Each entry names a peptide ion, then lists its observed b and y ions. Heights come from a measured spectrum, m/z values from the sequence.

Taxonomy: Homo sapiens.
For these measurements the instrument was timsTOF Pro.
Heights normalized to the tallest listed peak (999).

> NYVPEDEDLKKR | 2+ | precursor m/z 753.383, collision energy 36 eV
278.1135 389 b2
377.1819 999 b3
544.3929 513 y4
603.2773 195 b5
718.3043 310 b6
1032.5320 88 y8
1129.5848 884 y9

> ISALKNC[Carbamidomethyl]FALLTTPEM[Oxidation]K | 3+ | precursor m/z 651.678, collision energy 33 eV
201.1234 697 b2
212.0990 999 y3^2+
272.1605 770 b3
311.1493 614 y5^2+
385.2445 739 b4
503.2629 718 b9^2+
513.3395 416 b5
559.8050 552 b10^2+
663.8253 250 y11^2+
720.8467 552 y12^2+
722.3389 219 y6
784.8942 739 y13^2+
903.9601 500 b16^2+

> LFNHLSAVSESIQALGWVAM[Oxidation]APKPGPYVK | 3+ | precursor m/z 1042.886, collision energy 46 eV
478.7818 720 y9^2+
485.2613 96 b9^2+
506.2973 106 y4
512.2616 96 b4
549.7825 778 b10^2+
552.2995 451 y10^2+
587.8181 471 y11^2+
593.2986 490 b11^2+
625.3456 461 b5
637.3523 615 y12^2+
660.3715 692 y6
712.3777 423 b6
713.8699 480 b13^2+
730.3920 317 y13^2+
749.3884 999 b14^2+
758.9027 221 y14^2+
783.4148 269 b7
788.4665 202 y7
805.9305 413 b15^2+
850.9633 538 y16^2+
882.4832 259 b8
885.5193 375 y8
914.9926 442 y17^2+
927.4809 519 b17^2+
956.5564 461 y9
977.0151 269 b18^2+
1012.5336 432 b19^2+
1098.5579 365 b10
1103.5918 202 y10
1123.0879 480 y21^2+
1174.6289 106 y11
1185.5898 596 b11
1251.6567 567 y24^2+
1308.1987 288 y25^2+
1497.7697 125 b14
1507.2838 96 y28^2+

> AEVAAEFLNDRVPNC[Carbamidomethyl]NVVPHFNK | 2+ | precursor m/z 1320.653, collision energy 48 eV
408.2242 999 y3
571.2722 239 b6
642.3358 608 y5
741.4042 847 y6
1325.6420 434 y11

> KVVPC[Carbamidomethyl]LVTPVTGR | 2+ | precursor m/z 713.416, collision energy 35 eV
327.2391 999 b3
333.1881 162 y3
529.3093 609 y5
584.3225 109 b5
630.3569 376 y6
697.4066 209 b6
729.4254 257 y7
796.4750 195 b7
842.5095 205 y8
897.5226 190 b8
1002.5401 342 y9
1099.5929 457 y10
1198.6613 200 y11
1297.7296 48 y12

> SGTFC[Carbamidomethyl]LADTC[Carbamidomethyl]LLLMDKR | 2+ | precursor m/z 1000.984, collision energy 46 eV
246.1084 733 b3
303.2139 999 y2
393.1768 733 b4
418.2408 595 y3
549.2814 744 y4
553.2075 468 b5
662.3654 808 y5
666.2916 627 b6
737.3287 287 b7
775.4495 446 y6
852.3557 500 b8
888.5335 670 y7
953.4033 106 b9
1048.5642 308 y8
1149.6118 680 y9
1264.6388 213 y10
1335.6759 414 y11
1339.6021 117 b12
1448.7600 308 y12

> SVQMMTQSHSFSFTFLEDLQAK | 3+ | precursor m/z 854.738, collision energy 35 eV
482.2609 999 y8^2+
532.7848 679 y9^2+
574.3195 506 y5
577.2473 480 b5
606.3190 573 y10^2+
632.7761 759 b11^2+
649.8350 626 y11^2+
703.3621 519 y6
816.4462 306 y7
963.5146 666 y8
993.4838 333 y17^2+
1059.0040 506 y18^2+
1064.5623 759 y9
1124.5243 280 y19^2+
1188.5536 266 y20^2+
1211.6306 533 y10